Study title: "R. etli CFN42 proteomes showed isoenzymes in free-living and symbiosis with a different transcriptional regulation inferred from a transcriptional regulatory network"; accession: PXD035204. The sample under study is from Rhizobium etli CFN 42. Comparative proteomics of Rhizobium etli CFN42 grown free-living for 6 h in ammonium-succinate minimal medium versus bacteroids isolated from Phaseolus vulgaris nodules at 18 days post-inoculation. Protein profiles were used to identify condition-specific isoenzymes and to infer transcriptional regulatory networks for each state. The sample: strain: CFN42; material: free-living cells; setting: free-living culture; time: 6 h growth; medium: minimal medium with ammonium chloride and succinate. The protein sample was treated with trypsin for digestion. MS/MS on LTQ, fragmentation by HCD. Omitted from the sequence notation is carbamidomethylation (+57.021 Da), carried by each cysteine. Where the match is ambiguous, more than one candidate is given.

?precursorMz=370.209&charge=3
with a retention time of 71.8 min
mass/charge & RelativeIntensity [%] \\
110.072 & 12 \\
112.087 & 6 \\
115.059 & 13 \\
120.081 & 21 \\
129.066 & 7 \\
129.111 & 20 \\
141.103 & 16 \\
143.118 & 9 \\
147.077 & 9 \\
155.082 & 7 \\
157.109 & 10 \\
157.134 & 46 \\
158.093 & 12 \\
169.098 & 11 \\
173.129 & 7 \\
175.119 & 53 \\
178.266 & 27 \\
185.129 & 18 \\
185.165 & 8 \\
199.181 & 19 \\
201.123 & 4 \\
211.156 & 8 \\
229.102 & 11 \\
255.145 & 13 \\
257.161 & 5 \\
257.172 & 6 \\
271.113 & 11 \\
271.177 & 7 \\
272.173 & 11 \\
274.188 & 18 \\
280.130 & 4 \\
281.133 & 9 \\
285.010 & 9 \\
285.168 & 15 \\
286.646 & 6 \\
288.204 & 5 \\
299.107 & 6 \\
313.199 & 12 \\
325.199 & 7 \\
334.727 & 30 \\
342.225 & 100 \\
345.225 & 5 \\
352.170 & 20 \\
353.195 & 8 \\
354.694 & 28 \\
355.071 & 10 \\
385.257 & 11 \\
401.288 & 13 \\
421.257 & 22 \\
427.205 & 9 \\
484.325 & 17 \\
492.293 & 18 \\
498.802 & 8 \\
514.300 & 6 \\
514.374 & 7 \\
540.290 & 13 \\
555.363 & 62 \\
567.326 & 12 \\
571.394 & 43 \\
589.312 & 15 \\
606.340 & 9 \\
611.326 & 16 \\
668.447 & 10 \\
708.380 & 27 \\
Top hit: SSIIPALHDR
Confidence: very strong, 99%
Mods: none; Formula: C48H81N15O15; Explained intensity: 19%; Backbone bonds with an ion: 5 of 9; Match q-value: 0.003; Protein match: Chitooligosaccharide deacetylase (RHE_PD00282, Q8KLG4); Measured neutral mass: 1107.605 Da
Ion assignments:
| m/z | ion |
|---|---|
| 175.119 | y1 |
| 354.694 | y6 2+ |
| 708.380 | y6 |
| 611.326 | y5 |
| 540.290 | y4 |
| 158.093 | y1-NH3 |
| 110.072 | immonium H |
| 157.109 | y1-H2O |
| 147.077 | a2 |
| 427.205 | y3 |
| 112.087 | immonium R-NH3 |